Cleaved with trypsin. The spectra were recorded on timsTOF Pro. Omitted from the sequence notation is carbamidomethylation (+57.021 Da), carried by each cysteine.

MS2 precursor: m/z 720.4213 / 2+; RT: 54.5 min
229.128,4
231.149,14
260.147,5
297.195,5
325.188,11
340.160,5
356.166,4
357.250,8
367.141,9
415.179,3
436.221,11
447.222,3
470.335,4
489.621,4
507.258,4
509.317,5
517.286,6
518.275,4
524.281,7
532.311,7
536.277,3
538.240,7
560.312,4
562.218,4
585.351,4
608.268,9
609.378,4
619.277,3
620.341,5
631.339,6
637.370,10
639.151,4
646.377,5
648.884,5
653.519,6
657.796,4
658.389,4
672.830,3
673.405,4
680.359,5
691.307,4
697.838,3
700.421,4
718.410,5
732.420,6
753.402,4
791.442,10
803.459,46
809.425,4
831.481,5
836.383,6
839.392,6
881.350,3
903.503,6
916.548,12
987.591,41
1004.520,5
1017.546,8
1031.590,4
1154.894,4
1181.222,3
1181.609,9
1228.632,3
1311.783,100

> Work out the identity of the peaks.
325.188 = PNI internal, 340.160 = b4, 357.250 = y3, 436.221 = b5-NH3, 447.222 = LADF internal, 470.335 = y4, 507.258 = b6-NH3, 524.281 = b6, 620.341 = b7-NH3, 637.370 = b7, 732.420 = y6, 803.459 = y7, 916.548 = y8, 987.591 = y9, 1311.783 = y12

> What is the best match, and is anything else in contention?
GAPNIALADFILPK (99%)